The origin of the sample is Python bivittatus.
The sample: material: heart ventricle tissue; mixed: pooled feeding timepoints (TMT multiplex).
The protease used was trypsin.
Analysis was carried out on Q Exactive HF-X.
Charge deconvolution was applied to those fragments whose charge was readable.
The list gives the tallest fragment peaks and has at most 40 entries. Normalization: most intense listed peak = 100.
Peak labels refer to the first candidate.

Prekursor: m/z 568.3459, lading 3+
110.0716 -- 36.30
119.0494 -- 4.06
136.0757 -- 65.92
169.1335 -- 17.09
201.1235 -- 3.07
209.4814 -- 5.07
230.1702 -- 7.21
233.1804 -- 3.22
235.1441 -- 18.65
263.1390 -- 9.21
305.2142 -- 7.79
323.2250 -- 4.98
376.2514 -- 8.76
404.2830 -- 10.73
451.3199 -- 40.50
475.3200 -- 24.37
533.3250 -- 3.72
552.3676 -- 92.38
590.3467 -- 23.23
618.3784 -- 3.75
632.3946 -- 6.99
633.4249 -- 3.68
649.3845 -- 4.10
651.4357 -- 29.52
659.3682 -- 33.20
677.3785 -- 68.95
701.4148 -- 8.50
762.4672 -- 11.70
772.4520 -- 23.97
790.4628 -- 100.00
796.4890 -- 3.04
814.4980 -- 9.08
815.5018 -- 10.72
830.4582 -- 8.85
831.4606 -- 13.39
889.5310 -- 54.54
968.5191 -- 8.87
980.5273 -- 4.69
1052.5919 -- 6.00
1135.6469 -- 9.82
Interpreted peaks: 451.3199: y1 +K(tmtpro) | 552.3676: y2 +T | 651.4357: y3 +V | 814.4980: y4 +Y | 376.2514: b1 +(tmtpro)-A | 475.3200: b2 +V | 590.3467: b3 +D | 677.3785: b4 +S | 790.4628: b5 +L | 889.5310: b6 +V | 1052.5919: b7 +Y | 633.4249: y3-H2O | 796.4890: y4-H2O | 659.3682: b4-H2O | 772.4520: b5-H2O | 649.3845: a4 | 762.4672: a5 | 201.1235: internal SL | 235.1441: internal VY-CO | 263.1390: internal VY | 136.0757: Imm-Y | 305.2142: cleaved tag
Peptide: (tmtpro)-AVDSLVYVTK(tmtpro), probability 99%
Modifications: a TMTpro tag on the N-terminus and a TMTpro tag on K10 | Intensity explained: 79% | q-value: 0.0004 | Taxon: Python bivittatus | Precursor neutral mass: 1702.016 Da